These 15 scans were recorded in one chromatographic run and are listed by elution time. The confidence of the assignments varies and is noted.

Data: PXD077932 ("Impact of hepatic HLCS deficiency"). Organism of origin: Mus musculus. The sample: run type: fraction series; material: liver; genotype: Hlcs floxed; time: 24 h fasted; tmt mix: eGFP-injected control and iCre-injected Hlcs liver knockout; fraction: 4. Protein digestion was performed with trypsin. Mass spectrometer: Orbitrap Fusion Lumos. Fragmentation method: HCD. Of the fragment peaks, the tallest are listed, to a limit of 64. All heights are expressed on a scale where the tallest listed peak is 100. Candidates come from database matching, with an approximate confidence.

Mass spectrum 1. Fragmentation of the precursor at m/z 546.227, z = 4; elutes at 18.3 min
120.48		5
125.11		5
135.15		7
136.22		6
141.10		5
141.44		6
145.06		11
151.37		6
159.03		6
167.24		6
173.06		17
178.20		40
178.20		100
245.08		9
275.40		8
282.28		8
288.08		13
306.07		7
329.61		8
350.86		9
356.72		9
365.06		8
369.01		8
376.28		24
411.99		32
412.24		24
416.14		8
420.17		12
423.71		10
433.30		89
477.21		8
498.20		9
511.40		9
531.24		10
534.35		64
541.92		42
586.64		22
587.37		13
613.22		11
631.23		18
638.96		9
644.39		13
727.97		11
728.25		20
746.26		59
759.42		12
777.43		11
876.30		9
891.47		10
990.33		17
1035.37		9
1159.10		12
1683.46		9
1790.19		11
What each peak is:
* 376.28 = y1 +K[+229.1629]
* 433.30 = y2 +G
* 534.35 = y3 +T
* 777.43 = y6 +DGA
* 631.23 = b5
* 746.26 = b6 +D
* 990.33 = b8 +ED
* 587.37 = y4-H2O
* 644.39 = y5-H2O
* 759.42 = y6-H2O
* 498.20 = b4-H2O
* 613.22 = b5-H2O
* 728.25 = b6-H2O
* 727.97 = parent+++
* 288.08 = internal DGD
Sequences that fit: {"ERDDDDEDGDGDADGATGK[+229.1629]": 0.90}
Protein: Methionine aminopeptidase 2 (Metap2, O08663) | Location: 80-98 | Species: Mus musculus

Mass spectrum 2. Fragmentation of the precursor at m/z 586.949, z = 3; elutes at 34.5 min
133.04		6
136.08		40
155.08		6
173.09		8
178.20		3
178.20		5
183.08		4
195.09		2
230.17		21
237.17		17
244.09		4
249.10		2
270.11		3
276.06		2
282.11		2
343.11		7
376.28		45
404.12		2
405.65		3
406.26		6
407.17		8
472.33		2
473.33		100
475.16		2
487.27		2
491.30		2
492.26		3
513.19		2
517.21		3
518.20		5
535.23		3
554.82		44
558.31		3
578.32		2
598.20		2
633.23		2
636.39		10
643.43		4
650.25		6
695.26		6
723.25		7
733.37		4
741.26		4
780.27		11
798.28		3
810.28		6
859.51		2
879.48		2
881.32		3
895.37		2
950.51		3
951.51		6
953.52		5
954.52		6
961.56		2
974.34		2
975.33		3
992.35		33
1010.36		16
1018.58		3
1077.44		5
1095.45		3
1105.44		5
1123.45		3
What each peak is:
* 376.28 = y1 +K[+229.1629]
* 473.33 = y2 +P
* 237.17 = y2++
* 636.39 = y3 +Y
* 961.56 = y6 +PDI
* 1018.58 = y7 +G
* 578.32 = y8++ +H
* 741.26 = b6
* 798.28 = b7 +G
* 1010.36 = b9 +PD
* 1123.45 = b10 +I
* 183.08 = b2-H2O
* 343.11 = b3-H2O
* 723.25 = b6-H2O
* 780.27 = b7-H2O
* 992.35 = b9-H2O
* 1105.44 = b10-H2O
* 173.09 = a2
* 1095.45 = a10
* 155.08 = internal GP
* 195.09 = internal HG
* 244.09 = internal DQ
* 270.11 = internal GPD
* 276.06 = internal C[+57.0215]D
* 404.12 = internal C[+57.0215]DQ
* 407.17 = internal HGPD
* 475.16 = internal AC[+57.0215]DQ
* 133.04 = imm(C(cam))
* 136.08 = imm(Y)
* 230.17 = cleaved tag
Sequences that fit: {"EAC[+57.0215]DQHGPDIYPK[+229.1629]": 0.99}
Protein: Oxygen-dependent coproporphyrinogen-III oxidase, mitochondrial (Cpox, P36552) | Location: 291-303 | Species: Mus musculus

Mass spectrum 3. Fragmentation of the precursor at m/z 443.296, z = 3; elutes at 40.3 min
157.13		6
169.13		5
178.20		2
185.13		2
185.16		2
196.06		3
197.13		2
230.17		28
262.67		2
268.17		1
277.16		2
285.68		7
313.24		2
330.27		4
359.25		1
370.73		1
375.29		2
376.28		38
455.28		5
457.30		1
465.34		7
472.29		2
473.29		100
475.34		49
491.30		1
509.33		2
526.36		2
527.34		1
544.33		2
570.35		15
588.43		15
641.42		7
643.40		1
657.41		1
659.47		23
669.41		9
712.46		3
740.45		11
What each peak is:
* 376.28 = y1 +K[+229.1629]
* 475.34 = y2 +V
* 588.43 = y3 +I
* 659.47 = y4 +A
* 473.29 = b2 +K[+229.1629]D
* 570.35 = b3 +P
* 285.68 = b3++
* 669.41 = b4 +V
* 740.45 = b5 +A
* 370.73 = b5++
* 359.25 = y1-NH3
* 455.28 = b2-H2O
* 277.16 = b3-NH3++
* 330.27 = a1
* 641.42 = a4
* 712.46 = a5
* 157.13 = internal AI-CO
* 169.13 = internal PV-CO
* 185.13 = internal AI
* 197.13 = internal PV
* 268.17 = internal PVA
* 230.17 = cleaved tag
Sequences that fit: {"K[+229.1629]DPVAIVK[+229.1629]": 0.80, "[+229.1629]-KDPVAIVK[+229.1629]": 0.10}
Protein: Large ribosomal subunit protein uL13m (Mrpl13, Q9D1P0) | Location: 98-105 | Species: Mus musculus

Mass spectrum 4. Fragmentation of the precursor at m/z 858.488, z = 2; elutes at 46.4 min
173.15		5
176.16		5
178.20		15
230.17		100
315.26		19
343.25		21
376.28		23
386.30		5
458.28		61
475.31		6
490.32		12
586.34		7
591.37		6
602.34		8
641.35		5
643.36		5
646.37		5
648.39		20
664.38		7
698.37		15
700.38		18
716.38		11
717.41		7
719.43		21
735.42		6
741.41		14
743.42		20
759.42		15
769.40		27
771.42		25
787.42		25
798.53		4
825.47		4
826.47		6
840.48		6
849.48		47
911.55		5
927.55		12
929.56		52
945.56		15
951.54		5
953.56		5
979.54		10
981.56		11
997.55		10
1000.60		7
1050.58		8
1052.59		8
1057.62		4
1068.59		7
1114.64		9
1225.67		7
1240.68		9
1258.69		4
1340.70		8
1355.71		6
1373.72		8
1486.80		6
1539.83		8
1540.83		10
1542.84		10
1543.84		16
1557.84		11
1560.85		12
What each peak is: no ion series assigned
Sequences that fit: no confident match

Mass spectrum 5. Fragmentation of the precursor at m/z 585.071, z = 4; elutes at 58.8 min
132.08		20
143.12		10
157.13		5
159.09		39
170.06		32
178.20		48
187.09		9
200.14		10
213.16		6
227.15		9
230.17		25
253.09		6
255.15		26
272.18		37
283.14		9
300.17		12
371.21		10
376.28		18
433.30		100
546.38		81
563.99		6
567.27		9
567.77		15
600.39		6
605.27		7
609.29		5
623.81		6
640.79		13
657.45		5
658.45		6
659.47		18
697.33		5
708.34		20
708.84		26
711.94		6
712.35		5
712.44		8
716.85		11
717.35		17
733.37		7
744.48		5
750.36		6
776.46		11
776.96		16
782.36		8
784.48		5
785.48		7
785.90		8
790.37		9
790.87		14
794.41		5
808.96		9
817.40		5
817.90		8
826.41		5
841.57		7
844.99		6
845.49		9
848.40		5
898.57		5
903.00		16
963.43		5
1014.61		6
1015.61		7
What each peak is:
* 376.28 = y1 +K[+229.1629]
* 433.30 = y2 +G
* 546.38 = y3 +L
* 659.47 = y4 +L
* 300.17 = b2 +WL
* 371.21 = b3 +A
* 716.85 = b12++
* 790.37 = b13++ +M[+15.9949]
* 841.57 = y6-CH4SO
* 708.34 = b12-NH3++
* 272.18 = a2
* 159.09 = imm(W)
* 230.17 = cleaved tag
* 708.84 = b12-NH3++ isotope
* 717.35 = b12++ isotope
* 790.87 = b13++ isotope
Sequences that fit: {"WLAVDHENVRPDM[+15.9949]VLLGK[+229.1629]": 0.90}
Protein: Ornithine aminotransferase, mitochondrial (Oat, P29758) | Location: 275-292 | Species: Mus musculus

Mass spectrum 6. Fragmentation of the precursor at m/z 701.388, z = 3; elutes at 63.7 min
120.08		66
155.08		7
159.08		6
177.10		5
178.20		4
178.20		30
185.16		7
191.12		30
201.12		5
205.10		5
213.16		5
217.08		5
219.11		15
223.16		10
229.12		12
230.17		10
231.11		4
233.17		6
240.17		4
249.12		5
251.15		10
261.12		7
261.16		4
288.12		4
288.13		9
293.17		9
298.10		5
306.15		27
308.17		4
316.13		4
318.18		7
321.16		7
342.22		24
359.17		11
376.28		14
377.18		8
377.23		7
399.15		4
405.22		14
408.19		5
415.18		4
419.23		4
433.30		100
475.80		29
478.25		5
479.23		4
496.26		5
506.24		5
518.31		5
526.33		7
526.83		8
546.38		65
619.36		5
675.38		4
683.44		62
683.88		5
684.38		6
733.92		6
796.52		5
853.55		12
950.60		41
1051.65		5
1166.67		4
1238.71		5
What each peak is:
* 376.28 = y1 +K[+229.1629]
* 433.30 = y2 +G
* 546.38 = y3 +I
* 683.44 = y4 +H
* 342.22 = y4++
* 796.52 = y5 +I
* 853.55 = y6 +G
* 950.60 = y7 +P
* 475.80 = y7++
* 1051.65 = y8 +T
* 526.33 = y8++
* 1166.67 = y9 +D
* 619.36 = y10++ +A
* 683.88 = y11++ +E
* 219.11 = b2 +AF
* 377.18 = b4 +TG
* 359.17 = b4-H2O
* 506.24 = b5-H2O
* 191.12 = a2
* 155.08 = internal PG
* 159.08 = internal TG
* 177.10 = internal GF-CO
* 185.16 = internal IV-CO
* 201.12 = internal VE-CO
* 205.10 = internal GF
* 213.16 = internal IV
* 217.08 = internal DT
* 223.16 = internal IH-CO
* 229.12 = internal VE
* 231.11 = internal FT-H2O
* 233.17 = internal FI-CO
* 249.12 = internal FT
* 251.15 = internal IH
* 261.16 = internal FI
* 288.12 = internal ADT
* 288.13 = internal FTG-H2O
* 306.15 = internal FTG
* 308.17 = internal GIH
* 318.18 = internal GFI
* 405.22 = internal PGIH
* 415.18 = internal VEAD
* 419.23 = internal TGFI
* 518.31 = internal PGIHI
* 120.08 = imm(F)
* 230.17 = cleaved tag
* 526.83 = y8++ isotope
* 684.38 = y11++ isotope
Sequences that fit: {"AFTGFIVEADTPGIHIGK[+229.1629]": 0.99}
Protein: Medium-chain specific acyl-CoA dehydrogenase, mitochondrial (Acadm, P45952) | Location: 218-235 | Species: Mus musculus

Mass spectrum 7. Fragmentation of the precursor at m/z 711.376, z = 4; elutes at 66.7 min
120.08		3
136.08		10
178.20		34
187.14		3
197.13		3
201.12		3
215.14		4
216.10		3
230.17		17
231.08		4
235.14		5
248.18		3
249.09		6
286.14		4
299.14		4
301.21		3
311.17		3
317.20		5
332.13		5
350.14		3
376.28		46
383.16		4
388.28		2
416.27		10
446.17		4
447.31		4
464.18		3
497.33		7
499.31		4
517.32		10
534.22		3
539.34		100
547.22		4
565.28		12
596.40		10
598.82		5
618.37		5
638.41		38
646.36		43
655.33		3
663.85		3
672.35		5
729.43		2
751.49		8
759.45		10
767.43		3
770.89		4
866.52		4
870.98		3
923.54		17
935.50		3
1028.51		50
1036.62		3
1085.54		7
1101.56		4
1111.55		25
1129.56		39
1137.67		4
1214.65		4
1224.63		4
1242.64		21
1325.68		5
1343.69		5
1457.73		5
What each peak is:
* 376.28 = y1 +K[+229.1629]
* 539.34 = y2 +Y
* 638.41 = y3 +V
* 751.49 = y4 +I
* 866.52 = y5 +D
* 923.54 = y6 +G
* 1036.62 = y7 +L
* 1137.67 = y8 +T
* 317.20 = b1 +[+229.1629]-S
* 416.27 = b2 +V
* 517.32 = b3 +T
* 646.36 = b4 +E
* 759.45 = b5 +L
* 1028.51 = b8 +N[-17.0265]GD
* 1129.56 = b9 +T
* 1242.64 = b10 +I
* 1343.69 = b11 +T
* 1457.73 = b12 +N
* 499.31 = b3-H2O
* 1111.55 = b9-H2O
* 1224.63 = b10-H2O
* 1325.68 = b11-H2O
* 388.28 = a2
* 618.37 = a4
* 1101.56 = a9
* 1214.65 = a10
* 187.14 = internal TI-CO
* 197.13 = internal TI-H2O
* 201.12 = internal VT
* 215.14 = internal TI
* 216.10 = internal TN
* 231.08 = internal TM[+15.9949]-H2O
* 249.09 = internal TM[+15.9949]
* 286.14 = internal LGD
* 332.13 = internal TM[+15.9949]T-H2O
* 350.14 = internal TM[+15.9949]T
* 383.16 = internal LN[-17.0265]GD
* 464.18 = internal TNTM[+15.9949]
* 136.08 = imm(Y)
* 230.17 = cleaved tag
Sequences that fit: {"[+229.1629]-SVTELN[-17.0265]GDTITNTM[+15.9949]TLGDIVYK[+229.1629]": 0.70}

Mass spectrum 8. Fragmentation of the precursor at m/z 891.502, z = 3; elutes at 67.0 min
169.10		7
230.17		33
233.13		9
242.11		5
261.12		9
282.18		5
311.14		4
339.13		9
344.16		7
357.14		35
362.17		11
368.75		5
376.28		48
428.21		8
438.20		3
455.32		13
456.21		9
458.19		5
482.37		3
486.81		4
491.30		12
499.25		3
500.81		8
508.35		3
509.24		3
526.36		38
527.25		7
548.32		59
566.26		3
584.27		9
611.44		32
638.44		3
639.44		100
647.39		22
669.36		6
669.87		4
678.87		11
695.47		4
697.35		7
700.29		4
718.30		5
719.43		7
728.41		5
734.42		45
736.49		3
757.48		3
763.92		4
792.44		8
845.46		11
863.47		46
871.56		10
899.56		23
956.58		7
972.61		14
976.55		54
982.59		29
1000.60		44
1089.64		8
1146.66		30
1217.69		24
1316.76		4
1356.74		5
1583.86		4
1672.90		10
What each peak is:
* 376.28 = y1 +K[+229.1629]
* 491.30 = y2 +D
* 548.32 = y3 +G
* 647.39 = y4 +V
* 734.42 = y5 +S
* 863.47 = y6 +E
* 976.55 = y7 +I
* 1089.64 = y8 +I
* 1146.66 = y9 +G
* 1217.69 = y10 +A
* 1316.76 = y11 +V
* 1672.90 = y15
* 455.32 = b2 +K[+229.1629]P
* 526.36 = b3 +A
* 639.44 = b4 +L
* 736.49 = b5 +P
* 368.75 = b5++
* 899.56 = b6 +Y
* 1000.60 = b7 +T
* 500.81 = b7++
* 1356.74 = b11
* 678.87 = b11++
* 728.41 = b12++ +V
* 763.92 = b13++ +A
* 1583.86 = b14 +G
* 792.44 = b14++
* 845.46 = y6-H2O
* 508.35 = b3-H2O
* 982.59 = b7-H2O
* 669.87 = b11-H2O++
* 611.44 = a4
* 871.56 = a6
* 972.61 = a7
* 169.10 = internal PA
* 233.13 = internal PY-CO
* 242.11 = internal PGS
* 261.12 = internal PY
* 282.18 = internal PAL
* 344.16 = internal PYT-H2O
* 357.14 = internal PGSD
* 362.17 = internal PYT
* 456.21 = internal PGSDV
* 527.25 = internal PGSDVA
* 230.17 = cleaved tag
Sequences that fit: {"K[+229.1629]PALPYTPGSDVAGIIESVGDK[+229.1629]": 0.98}
Protein: Quinone oxidoreductase (Cryz, P47199) | Location: 62-83 | Species: Mus musculus

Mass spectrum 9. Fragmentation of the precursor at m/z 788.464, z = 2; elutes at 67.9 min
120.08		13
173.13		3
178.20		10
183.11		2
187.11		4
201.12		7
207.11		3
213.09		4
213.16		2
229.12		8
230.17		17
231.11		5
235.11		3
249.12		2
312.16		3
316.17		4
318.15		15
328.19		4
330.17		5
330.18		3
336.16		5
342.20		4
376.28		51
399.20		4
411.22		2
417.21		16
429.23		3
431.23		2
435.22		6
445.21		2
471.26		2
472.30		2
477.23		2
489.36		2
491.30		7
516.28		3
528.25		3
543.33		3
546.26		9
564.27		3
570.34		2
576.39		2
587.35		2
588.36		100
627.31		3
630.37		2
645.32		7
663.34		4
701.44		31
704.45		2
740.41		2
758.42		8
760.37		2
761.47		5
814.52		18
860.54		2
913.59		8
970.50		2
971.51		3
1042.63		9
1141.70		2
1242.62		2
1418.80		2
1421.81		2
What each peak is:
* 376.28 = y1 +K[+229.1629]
* 491.30 = y2 +D
* 588.36 = y3 +P
* 701.44 = y4 +L
* 814.52 = y5 +L
* 913.59 = y6 +V
* 1042.63 = y7 +E
* 1141.70 = y8 +V
* 187.11 = b2 +VS
* 435.22 = b4 +FT
* 663.34 = b6 +VE
* 570.34 = y3-H2O
* 316.17 = b3-H2O
* 417.21 = b4-H2O
* 516.28 = b5-H2O
* 645.32 = b6-H2O
* 173.13 = internal TV-CO
* 183.11 = internal TV-H2O
* 201.12 = internal TV
* 207.11 = internal SF-CO
* 213.09 = internal PD
* 213.16 = internal VL
* 229.12 = internal VE
* 231.11 = internal FT-H2O
* 235.11 = internal SF
* 249.12 = internal FT
* 312.16 = internal TVE-H2O
* 318.15 = internal SFT-H2O
* 328.19 = internal VEV
* 330.17 = internal TVE
* 336.16 = internal SFT
* 342.20 = internal EVL
* 429.23 = internal TVEV
* 477.23 = internal FTVE
* 120.08 = imm(F)
* 230.17 = cleaved tag
Sequences that fit: {"VSFTVEVLLPDK[+229.1629]": 0.99}
Protein: SEC14-like protein 2 (Sec14l2, Q99J08) | Location: 377-388 | Species: Mus musculus

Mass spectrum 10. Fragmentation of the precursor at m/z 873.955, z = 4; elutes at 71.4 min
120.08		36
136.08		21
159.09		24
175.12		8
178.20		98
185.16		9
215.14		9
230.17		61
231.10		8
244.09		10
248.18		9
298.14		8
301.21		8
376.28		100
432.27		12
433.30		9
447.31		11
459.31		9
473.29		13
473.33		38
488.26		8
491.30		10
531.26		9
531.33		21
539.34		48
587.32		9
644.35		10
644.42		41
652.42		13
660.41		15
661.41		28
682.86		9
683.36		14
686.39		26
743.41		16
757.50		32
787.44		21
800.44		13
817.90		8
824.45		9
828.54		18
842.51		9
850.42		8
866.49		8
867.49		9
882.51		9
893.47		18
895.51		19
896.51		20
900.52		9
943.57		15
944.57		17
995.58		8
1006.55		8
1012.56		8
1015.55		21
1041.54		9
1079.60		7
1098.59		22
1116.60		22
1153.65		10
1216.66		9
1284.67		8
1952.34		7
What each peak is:
* 376.28 = y1 +K[+229.1629]
* 473.33 = y2 +P
* 301.21 = b1 +[+229.1629]-A
* 531.26 = b3 +DD
* 644.35 = b4 +I
* 743.41 = b5 +V
* 800.44 = b6 +G
* 1079.60 = b9-H2O
* 1216.66 = b10-H2O
* 120.08 = imm(F)
* 159.09 = imm(W)
* 230.17 = cleaved tag
Sequences that fit: {"[+229.1629]-ADDIVGPVTHEIFENNVVHLM[+15.9949]WQEPK[+229.1629] picked at isotope +1": 0.60, "[+229.1629]-ADDIVGPVTHEIFEN[+0.9840]NVVHLM[+15.9949]WQEPK[+229.1629]": 0.10, "[+229.1629]-ADDIVGPVTHEIFENN[+0.9840]VVHLM[+15.9949]WQEPK[+229.1629]": 0.10}

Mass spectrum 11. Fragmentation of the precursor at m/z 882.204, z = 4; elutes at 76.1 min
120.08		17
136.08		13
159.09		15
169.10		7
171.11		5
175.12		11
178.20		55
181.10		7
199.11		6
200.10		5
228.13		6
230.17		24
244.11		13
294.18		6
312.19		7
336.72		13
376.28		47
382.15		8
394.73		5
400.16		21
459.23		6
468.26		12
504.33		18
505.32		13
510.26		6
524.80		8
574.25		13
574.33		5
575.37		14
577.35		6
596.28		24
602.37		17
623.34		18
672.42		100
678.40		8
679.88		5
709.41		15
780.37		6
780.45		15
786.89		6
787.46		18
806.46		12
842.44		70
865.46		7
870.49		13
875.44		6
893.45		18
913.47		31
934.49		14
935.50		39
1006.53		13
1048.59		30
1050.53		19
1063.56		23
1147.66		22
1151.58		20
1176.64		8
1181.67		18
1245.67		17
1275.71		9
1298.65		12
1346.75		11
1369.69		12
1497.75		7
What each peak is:
* 376.28 = y1 +K[+229.1629]
* 504.33 = y2 +Q
* 575.37 = y3 +A
* 672.42 = y4 +P
* 336.72 = y4++
* 787.46 = y5 +D
* 934.49 = y6 +M[+15.9949]
* 1245.67 = y9 +PTI
* 623.34 = y9++
* 679.88 = y10++ +L
* 400.16 = b3 +DFH
* 596.28 = b5 +PV
* 780.37 = b7 +PS
* 893.45 = b8 +I
* 1006.53 = b9 +I
* 1063.56 = b10 +G
* 1176.64 = b11 +I
* 870.49 = y6-CH4SO
* 1181.67 = y9-CH4SO
* 382.15 = b3-H2O
* 875.44 = b8-H2O
* 865.46 = a8
* 169.10 = internal PA
* 171.11 = internal IG
* 181.10 = internal PT-H2O
* 199.11 = internal PT
* 200.10 = internal AQ
* 228.13 = internal IN
* 244.11 = internal GW
* 294.18 = internal PVP
* 312.19 = internal LPT
* 459.23 = internal PTIM[+15.9949]
* 574.25 = internal PTIM[+15.9949]D
* 120.08 = imm(F)
* 136.08 = imm(Y)
* 159.09 = imm(W)
* 230.17 = cleaved tag
Sequences that fit: {"DFHPVPSIIGINNDEYGWILPTIM[+15.9949]DPAQK[+229.1629]": 0.99}
Protein: Pyrethroid hydrolase Ces2e (Ces2e, Q8BK48) | Location: 331-359 | Species: Mus musculus

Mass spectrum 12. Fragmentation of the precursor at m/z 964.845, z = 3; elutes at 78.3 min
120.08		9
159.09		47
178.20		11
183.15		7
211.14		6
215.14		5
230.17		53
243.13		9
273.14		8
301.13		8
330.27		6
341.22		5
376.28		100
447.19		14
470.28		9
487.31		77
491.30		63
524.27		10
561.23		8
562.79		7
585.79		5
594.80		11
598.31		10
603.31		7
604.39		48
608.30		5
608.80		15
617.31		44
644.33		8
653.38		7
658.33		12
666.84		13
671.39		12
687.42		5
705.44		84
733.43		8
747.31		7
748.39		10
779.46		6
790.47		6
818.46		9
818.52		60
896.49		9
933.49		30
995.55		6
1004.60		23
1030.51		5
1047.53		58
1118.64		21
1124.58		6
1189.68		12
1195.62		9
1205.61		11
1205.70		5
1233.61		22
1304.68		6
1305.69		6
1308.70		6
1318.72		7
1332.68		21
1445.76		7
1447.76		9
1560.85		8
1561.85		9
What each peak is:
* 376.28 = y1 +K[+229.1629]
* 491.30 = y2 +D
* 604.39 = y3 +L
* 705.44 = y4 +T
* 818.52 = y5 +L
* 1004.60 = y6 +W
* 1118.64 = y7 +N
* 1189.68 = y8 +A
* 1318.72 = y9 +E
* 1447.76 = y10 +E
* 1560.85 = y11 +I
* 487.31 = b2 +K[+229.1629]E
* 671.39 = b4 +PS
* 818.46 = b5 +F
* 933.49 = b6 +D
* 1047.53 = b7 +N
* 524.27 = b7++
* 1233.61 = b8 +W
* 617.31 = b8++
* 1332.68 = b9 +V
* 666.84 = b9++
* 1445.76 = b10 +I
* 687.42 = y4-H2O
* 470.28 = b2-NH3
* 653.38 = b4-H2O
* 1030.51 = b7-NH3
* 608.30 = b8-H2O++
* 608.80 = b8-NH3++
* 658.33 = b9-NH3++
* 330.27 = a1
* 790.47 = a5
* 1205.61 = a8
* 1304.68 = a9
* 215.14 = internal LT
* 243.13 = internal IE
* 273.14 = internal NW-CO
* 301.13 = internal NW
* 447.19 = internal PSFD
* 561.23 = internal PSFDN
* 747.31 = internal PSFDNW
* 120.08 = imm(F)
* 159.09 = imm(W)
* 230.17 = cleaved tag
* 1305.69 = a9 isotope
* 1561.85 = y11 isotope
Sequences that fit: {"K[+229.1629]EPSFDNWVIEEANWLTLDK[+229.1629]": 0.85, "[+229.1629]-KEPSFDNWVIEEANWLTLDK[+229.1629]": 0.15}
Protein: Glycine N-methyltransferase (Gnmt, Q9QXF8) | Location: 104-123 | Species: Mus musculus

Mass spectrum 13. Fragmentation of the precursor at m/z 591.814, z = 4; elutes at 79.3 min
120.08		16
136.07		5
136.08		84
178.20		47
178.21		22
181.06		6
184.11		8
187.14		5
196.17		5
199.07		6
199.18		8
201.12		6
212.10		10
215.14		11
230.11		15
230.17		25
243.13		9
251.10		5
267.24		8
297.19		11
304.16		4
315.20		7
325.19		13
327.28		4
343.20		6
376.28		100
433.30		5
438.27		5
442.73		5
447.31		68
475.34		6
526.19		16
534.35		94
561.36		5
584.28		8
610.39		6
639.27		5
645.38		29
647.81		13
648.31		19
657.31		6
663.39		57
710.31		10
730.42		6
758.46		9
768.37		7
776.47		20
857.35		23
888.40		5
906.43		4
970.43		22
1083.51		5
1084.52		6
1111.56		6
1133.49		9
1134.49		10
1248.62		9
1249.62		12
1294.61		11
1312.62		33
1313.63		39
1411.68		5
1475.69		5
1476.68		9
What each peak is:
* 376.28 = y1 +K[+229.1629]
* 447.31 = y2 +A
* 534.35 = y3 +S
* 663.39 = y4 +E
* 776.47 = y5 +L
* 230.11 = b3 +AGT
* 343.20 = b4 +L
* 1312.62 = b13
* 1475.69 = b14 +Y
* 645.38 = y4-H2O
* 758.46 = y5-H2O
* 212.10 = b3-H2O
* 325.19 = b4-H2O
* 438.27 = b5-H2O
* 1248.62 = b13-CH4SO
* 1294.61 = b13-H2O
* 647.81 = b13-H2O++
* 1411.68 = b14-CH4SO
* 315.20 = a4
* 187.14 = internal TL-CO
* 215.14 = internal TL
* 243.13 = internal LE
* 136.08 = imm(Y)
* 230.17 = cleaved tag
* 648.31 = b13-H2O++ isotope
* 1249.62 = b13-CH4SO isotope
* 1313.63 = b13 isotope
Sequences that fit: {"AGTLIM[+15.9949]ALHDASDYLLESAK[+229.1629]": 0.85}
Protein: Ceramide synthase 2 (Cers2, Q924Z4) | Location: 231-250 | Species: Mus musculus

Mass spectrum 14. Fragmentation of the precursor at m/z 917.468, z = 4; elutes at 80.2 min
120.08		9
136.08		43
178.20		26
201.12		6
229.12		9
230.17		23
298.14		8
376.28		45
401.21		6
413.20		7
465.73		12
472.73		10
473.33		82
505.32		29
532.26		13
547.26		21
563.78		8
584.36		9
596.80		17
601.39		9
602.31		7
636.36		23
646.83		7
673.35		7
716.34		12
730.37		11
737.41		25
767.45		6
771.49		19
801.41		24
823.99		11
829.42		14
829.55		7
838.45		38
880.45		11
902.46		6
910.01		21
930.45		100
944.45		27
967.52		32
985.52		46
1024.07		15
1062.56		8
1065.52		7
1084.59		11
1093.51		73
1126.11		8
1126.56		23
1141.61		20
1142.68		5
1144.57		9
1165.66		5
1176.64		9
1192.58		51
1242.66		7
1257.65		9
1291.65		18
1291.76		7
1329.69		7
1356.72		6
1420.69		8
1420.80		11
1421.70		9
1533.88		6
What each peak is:
* 376.28 = y1 +K[+229.1629]
* 473.33 = y2 +P
* 601.39 = y3 +Q
* 771.49 = y5 +GL
* 532.26 = b4
* 716.34 = b6 +PS
* 829.42 = b7 +I
* 944.45 = b8 +D
* 472.73 = b8++
* 1144.57 = b10 +LS
* 1257.65 = b11 +L
* 1356.72 = b12 +V
* 584.36 = y3-NH3
* 880.45 = b8-CH4SO
* 1126.56 = b10-H2O
* 563.78 = b10-H2O++
* 413.20 = internal DLPS
* 120.08 = imm(F)
* 136.08 = imm(Y)
* 230.17 = cleaved tag
Sequences that fit: {"M[+15.9949]RDLPSIDLSLVSEDDDAIYFLGNSLGLQPK[+229.1629]": 0.90}
Protein: Kynureninase (Kynu, Q9CXF0) | Location: 51-81 | Species: Mus musculus

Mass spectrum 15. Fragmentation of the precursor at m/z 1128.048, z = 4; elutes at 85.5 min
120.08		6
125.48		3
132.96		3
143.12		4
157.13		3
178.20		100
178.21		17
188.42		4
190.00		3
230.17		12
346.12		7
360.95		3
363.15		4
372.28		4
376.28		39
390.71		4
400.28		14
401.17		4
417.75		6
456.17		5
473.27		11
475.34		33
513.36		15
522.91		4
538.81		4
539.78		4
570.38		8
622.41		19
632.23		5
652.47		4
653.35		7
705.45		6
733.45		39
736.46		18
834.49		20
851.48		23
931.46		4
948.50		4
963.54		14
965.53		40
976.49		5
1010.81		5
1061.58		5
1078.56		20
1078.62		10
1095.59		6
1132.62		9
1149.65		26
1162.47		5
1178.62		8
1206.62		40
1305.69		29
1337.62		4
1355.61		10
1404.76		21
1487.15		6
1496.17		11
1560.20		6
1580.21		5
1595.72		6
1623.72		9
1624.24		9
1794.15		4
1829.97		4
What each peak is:
* 376.28 = y1 +K[+229.1629]
* 475.34 = y2 +V
* 622.41 = y3 +F
* 736.46 = y4 +N
* 851.48 = y5 +D
* 965.53 = y6 +N
* 1149.65 = y8 +AL
* 400.28 = b2 +[+229.1629]-GI
* 513.36 = b3 +L
* 570.38 = b4 +G
* 733.45 = b5 +Y
* 834.49 = b6 +T
* 963.54 = b7 +E
* 1078.56 = b8 +D
* 1206.62 = b9 +Q
* 1305.69 = b10 +V
* 1404.76 = b11 +V
* 1623.72 = b29++
* 948.50 = y6-NH3
* 1061.58 = y7-NH3
* 1132.62 = y8-NH3
* 1355.61 = b23-H2O++
* 1487.15 = b25-NH3++
* 372.28 = a2
* 705.45 = a5
* 1178.62 = a9
* 346.12 = internal TED
* 120.08 = imm(F)
* 230.17 = cleaved tag
Sequences that fit: {"[+229.1629]-GILGYTEDQVVSC[+57.0215]DFNSNSHSSTFDAGAGIALNDNFVK[+229.1629] picked at isotope +1": 0.50, "[+229.1629]-GILGYTEDQVVSC[+57.0215]DFN[+0.9840]SNSHSSTFDAGAGIALNDNFVK[+229.1629]": 0.20, "[+229.1629]-GILGYTEDQVVSC[+57.0215]DFNSN[+0.9840]SHSSTFDAGAGIALNDNFVK[+229.1629]": 0.20}